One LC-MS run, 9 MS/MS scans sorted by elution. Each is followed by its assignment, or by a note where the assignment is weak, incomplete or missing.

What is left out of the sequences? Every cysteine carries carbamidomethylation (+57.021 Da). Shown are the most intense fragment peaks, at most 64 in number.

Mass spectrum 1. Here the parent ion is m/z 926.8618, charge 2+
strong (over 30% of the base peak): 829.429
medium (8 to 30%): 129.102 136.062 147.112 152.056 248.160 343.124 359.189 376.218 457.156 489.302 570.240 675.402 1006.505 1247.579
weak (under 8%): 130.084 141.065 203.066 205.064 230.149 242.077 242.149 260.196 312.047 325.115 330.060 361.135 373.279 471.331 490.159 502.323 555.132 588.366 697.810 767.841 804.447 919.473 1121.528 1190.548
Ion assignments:
147.112  y1 +K
248.160  y2 +T
376.218  y3 +Q
489.302  y4 +I
588.366  y5 +V
675.402  y6 +S
804.447  y7 +E
919.473  y8 +D
1006.505  y9 +S
1121.528  y10 +D
203.066  b2 +DS
361.135  b4 +GT
129.102  y1-H2O
230.149  y2-H2O
359.189  y3-NH3
1190.548  y11-H3PO4
1247.579  y12-H3PO4
697.810  y13-H3PO4++
242.077  b3-H2O
343.124  b4-H2O
490.159  b5-H2O
205.064  M(ox)G internal
242.149  IQ internal
Top hit: DSGTM(ox)GS(ph)DSDESVIQTK
ID confidence: firm, 99%
Modifications: oxidation on M5 and phosphorylation on S7
Species: Mus musculus
Measured neutral mass: 1851.709 Da

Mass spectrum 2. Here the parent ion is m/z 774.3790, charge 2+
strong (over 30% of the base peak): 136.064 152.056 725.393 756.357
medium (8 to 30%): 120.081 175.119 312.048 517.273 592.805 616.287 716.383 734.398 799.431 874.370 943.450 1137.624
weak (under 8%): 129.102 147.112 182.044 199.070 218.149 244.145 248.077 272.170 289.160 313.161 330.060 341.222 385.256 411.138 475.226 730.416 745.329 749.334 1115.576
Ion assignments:
175.119  y1 +R
272.170  y2 +P
385.256  y3 +I
799.431  y7
1137.624  y10 +PLQ
411.138  b3 +SRS(ph)
749.334  b6 +PLQ
313.161  b3-H3PO4
725.393  p-H3PO4++
Top hit: SRS(ph)PLQPTSEIPR
ID confidence: fair, 80%
Also possible: S(ph)RSPLQPTSEIPR [speculative, 10%]
Too few site-determining ions to place the modification firmly.
Species: Mus musculus
Measured neutral mass: 1546.743 Da

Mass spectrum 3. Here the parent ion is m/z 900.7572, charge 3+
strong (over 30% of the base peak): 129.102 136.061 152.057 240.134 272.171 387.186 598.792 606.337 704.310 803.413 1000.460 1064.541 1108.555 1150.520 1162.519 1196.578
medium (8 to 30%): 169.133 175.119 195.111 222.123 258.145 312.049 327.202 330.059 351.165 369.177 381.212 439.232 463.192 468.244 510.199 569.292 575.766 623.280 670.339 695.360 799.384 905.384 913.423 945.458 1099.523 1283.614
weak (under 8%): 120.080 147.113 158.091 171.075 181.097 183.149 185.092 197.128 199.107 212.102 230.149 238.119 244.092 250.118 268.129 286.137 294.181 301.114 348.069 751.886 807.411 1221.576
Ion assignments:
147.113  y1 +K
294.181  y2 +F
381.212  y3 +S
468.244  y4 +S
569.292  y5 +T
670.339  y6 +T
799.384  y7 +E
913.423  y8 +N
1000.460  y9 +S
1099.523  y10 +V
1196.578  y11 +P
598.792  y11++
1283.614  y12 +S
258.145  b2 +EK
387.186  b3 +E
129.102  y1-H2O
945.458  y18-H3PO4++
1108.555  y21-H3PO4++
240.134  b2-H2O
369.177  b3-H2O
185.092  b3-H2O++
230.149  a2
268.129  PTS-H2O internal
286.137  PTS internal
327.202  PTK internal
120.080  Imm-F
Top hit: EKEPTKPLES(ph)PTSPVSNETTSSFK
ID confidence: good, 95%
Modifications: phosphorylation on S10
Species: Mus musculus
Measured neutral mass: 2699.250 Da

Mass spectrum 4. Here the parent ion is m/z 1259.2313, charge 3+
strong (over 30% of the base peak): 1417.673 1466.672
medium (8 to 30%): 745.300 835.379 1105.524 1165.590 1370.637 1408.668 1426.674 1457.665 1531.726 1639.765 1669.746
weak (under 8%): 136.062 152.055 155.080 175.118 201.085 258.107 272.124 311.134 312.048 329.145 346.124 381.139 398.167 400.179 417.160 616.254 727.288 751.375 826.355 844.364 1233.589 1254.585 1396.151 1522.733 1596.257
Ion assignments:
175.118  y1 +R
751.375  y6
1105.524  y9 +PQE
1233.589  y10 +Q
1669.746  y14
835.379  y14++
1466.672  y26++
329.145  b4
400.179  b5 +A
616.254  b7 +SE
745.300  b8 +E
844.364  b9 +V
1370.637  b14
1457.665  b15 +S
1254.585  y23-H3PO4++
1417.673  y26-H3PO4++
1531.726  y28-H3PO4++
1596.257  y29-H3PO4++
1639.765  y30-H3PO4++
311.134  b4-H2O
727.288  b8-H2O
826.355  b9-H2O
155.080  PG internal
201.085  AE internal
258.107  QE internal
272.124  AEA internal
346.124  SEE internal
417.160  EASE internal
Top hit: AGAEASEEVPQTSLSSARPGT(ph)PSDHQPQEATQFER
ID confidence: tentative, 45%
Also possible: AGAEASEEVPQTSLSS(ph)ARPGTPSDHQPQEATQFER [speculative, 15%]; AGAEASEEVPQTS(ph)LSSARPGTPSDHQPQEATQFER [speculative, 15%]; AGAEASEEVPQTSLS(ph)SARPGTPSDHQPQEATQFER [speculative, 10%]
Too few site-determining ions to place the modification firmly.
Species: Mus musculus
Measured neutral mass: 3774.672 Da

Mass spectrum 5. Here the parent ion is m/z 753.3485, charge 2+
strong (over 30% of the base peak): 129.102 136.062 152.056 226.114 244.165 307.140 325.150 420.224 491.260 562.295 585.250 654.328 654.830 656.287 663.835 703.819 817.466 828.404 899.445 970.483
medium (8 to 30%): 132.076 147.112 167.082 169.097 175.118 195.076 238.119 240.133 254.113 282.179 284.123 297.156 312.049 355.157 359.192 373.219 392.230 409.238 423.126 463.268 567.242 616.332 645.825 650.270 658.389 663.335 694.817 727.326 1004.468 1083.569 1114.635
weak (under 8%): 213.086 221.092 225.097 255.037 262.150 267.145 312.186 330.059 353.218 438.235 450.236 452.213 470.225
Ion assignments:
147.112  y1 +K
244.165  y2 +P
359.192  y3 +D
616.332  y6 +ASV
828.404  y8 +PD
899.445  y9 +A
970.483  y10 +A
1083.569  y11 +L
255.037  b2 +SS(ph)
423.126  b4 +PA
129.102  y1-H2O
254.113  b3-H3PO4
325.150  b4-H3PO4
438.235  b5-H3PO4
240.133  AAP internal
282.179  PAL internal
284.123  APD internal
353.218  PALA internal
470.225  PDASV internal
585.250  PDASVD internal
Top hit: SS(ph)PALAAPDASVDPK
ID confidence: fair, 80%
Also possible: S(ph)SPALAAPDASVDPK [speculative, 15%]
Too few site-determining ions to place the modification firmly.
Species: Mus musculus
Measured neutral mass: 1504.682 Da

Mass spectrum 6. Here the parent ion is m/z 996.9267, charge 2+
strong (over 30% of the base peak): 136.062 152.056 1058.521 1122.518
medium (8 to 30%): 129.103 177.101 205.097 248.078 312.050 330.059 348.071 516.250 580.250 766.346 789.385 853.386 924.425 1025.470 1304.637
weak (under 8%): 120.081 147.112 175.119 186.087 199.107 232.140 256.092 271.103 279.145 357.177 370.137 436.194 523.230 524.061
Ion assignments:
175.119  y1 +R
232.140  y2 +G
436.194  y4 +GM(ox)
523.230  y5 +S
580.250  y6 +G
766.346  y8 +SV
853.386  y9 +S
924.425  y10 +A
1025.470  y11 +T
1122.518  y12 +P
205.097  b2 +GF
516.250  y6-CH4SO
789.385  y9-CH4SO
1058.521  y12-CH4SO
1304.637  y14-H3PO4
177.101  a2
357.177  PTAS internal
120.081  Imm-F
Top hit: GFGQSNS(ph)LPTASSVGSGM(ox)GR
ID confidence: good, 90%
Also possible: GFGQS(ph)NSLPTASSVGSGM(ox)GR [speculative, 10%]
Too few site-determining ions to place the modification firmly.
Modifications: phosphorylation on S7 and oxidation on M18
Measured neutral mass: 1991.839 Da

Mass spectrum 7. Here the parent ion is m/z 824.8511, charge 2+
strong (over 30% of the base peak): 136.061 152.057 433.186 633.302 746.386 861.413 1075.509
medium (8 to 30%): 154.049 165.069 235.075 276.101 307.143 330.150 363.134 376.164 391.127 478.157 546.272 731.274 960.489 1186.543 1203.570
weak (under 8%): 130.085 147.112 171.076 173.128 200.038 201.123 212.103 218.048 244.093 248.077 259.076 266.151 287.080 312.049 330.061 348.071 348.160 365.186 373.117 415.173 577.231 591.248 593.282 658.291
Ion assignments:
147.112  y1 +K
307.143  y2 +C
731.274  y6
201.123  b2 +IS
348.160  b3 +M(ox)
591.248  b5 +QD
130.085  y1-NH3
376.164  y3-H3PO4
433.186  y4-H3PO4
546.272  y5-H3PO4
633.302  y6-H3PO4
746.386  y7-H3PO4
861.413  y8-H3PO4
960.489  y9-H3PO4
1075.509  y10-H3PO4
1203.570  y11-H3PO4
330.150  b3-H2O
173.128  a2
235.075  SM(ox) internal
244.093  QD internal
276.101  M(ox)Q internal
363.134  SM(ox)Q internal
391.127  M(ox)QD internal
478.157  SM(ox)QD internal
Top hit: ISM(ox)QDVDLSLGS(ph)CK
ID confidence: firm, 99%
Modifications: oxidation on M3 and phosphorylation on S12
Species: Mus musculus
Measured neutral mass: 1647.688 Da

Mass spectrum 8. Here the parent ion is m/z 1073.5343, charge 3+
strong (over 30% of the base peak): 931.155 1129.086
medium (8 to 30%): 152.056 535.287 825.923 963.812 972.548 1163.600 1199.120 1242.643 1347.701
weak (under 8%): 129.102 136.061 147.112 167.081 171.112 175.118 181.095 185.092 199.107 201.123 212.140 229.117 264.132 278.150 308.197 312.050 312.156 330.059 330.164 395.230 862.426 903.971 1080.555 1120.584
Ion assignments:
175.118  y1 +R
972.548  y9
825.923  y17++
903.971  y18++ +R
1080.555  y21++ +PQQ
1129.086  y22++ +P
963.812  y28+++
229.117  b2 +VE
330.164  b3 +T
535.287  y10-H2O++
1163.600  y23-H3PO4++
1199.120  y24-H3PO4++
1347.701  y27-H3PO4++
312.156  b3-H2O
201.123  a2
167.081  PS-H2O internal
171.112  TP-CO internal
181.095  TP-H2O internal
185.092  PS internal
199.107  TP internal
308.197  PPL internal
395.230  PPLS internal
Top hit: VETPPLSAS(ph)PPQQRPPGPGTGDSAQTLPSLR
ID confidence: good, 90%
Modifications: phosphorylation on S9
Species: Mus musculus
Measured neutral mass: 3217.581 Da

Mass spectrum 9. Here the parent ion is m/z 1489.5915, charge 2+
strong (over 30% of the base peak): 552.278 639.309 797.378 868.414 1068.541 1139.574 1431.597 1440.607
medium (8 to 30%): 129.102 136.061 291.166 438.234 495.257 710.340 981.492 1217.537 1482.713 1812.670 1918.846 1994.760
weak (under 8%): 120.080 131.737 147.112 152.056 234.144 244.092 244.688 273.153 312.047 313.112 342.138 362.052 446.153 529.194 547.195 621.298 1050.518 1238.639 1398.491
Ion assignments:
147.112  y1 +K
234.144  y2 +S
291.166  y3 +G
438.234  y4 +F
495.257  y5 +G
552.278  y6 +G
639.309  y7 +S
710.340  y8 +A
797.378  y9 +S
868.414  y10 +A
981.492  y11 +L
1068.541  y12 +S
1139.574  y13 +A
1238.639  y14 +V
1482.713  y16 +DE
446.153  b4
547.195  b5 +T
129.102  y1-H2O
273.153  y3-H2O
621.298  y7-H2O
1050.518  y12-H2O
1918.846  y20-H2O
313.112  b3-H2O
529.194  b5-H2O
1398.491  b13-H3PO4
1812.670  b17-H3PO4
1440.607  p-H3PO4++
244.092  QD internal
120.080  Imm-F
Top hit: DSQDTS(ph)AEQSDHDDEVASLASASGGFGSK
ID confidence: tentative, 50%
Also possible: DSQDTSAEQS(ph)DHDDEVASLASASGGFGSK [tentative, 45%]
Too few site-determining ions to place the modification firmly.
Species: Mus musculus
Measured neutral mass: 2977.168 Da

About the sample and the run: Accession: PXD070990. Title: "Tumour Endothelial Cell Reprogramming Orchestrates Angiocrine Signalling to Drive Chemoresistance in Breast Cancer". The sample is from Mus musculus. The study asks how doxorubicin-induced reprogramming of tumour endothelial cells alters angiocrine signalling and promotes chemoresistance in the MMTV-PyMT mouse breast cancer model. For phosphoproteomics, MMTV-PyMT tumour-derived cancer cells were primed with conditioned media from tumour endothelial cells treated with vehicle or doxorubicin, then treated with vehicle (PBS) or doxorubicin for 45 minutes or 2 days. Sample conditions: strain: MMTV-PyMT tumour-derived cancer cells; material: cultured tumour epithelial cells; time: 2 days; extract: phosphopeptides (TiO2 enrichment). The digest was prepared with trypsin. The peptides were measured on Q Exactive.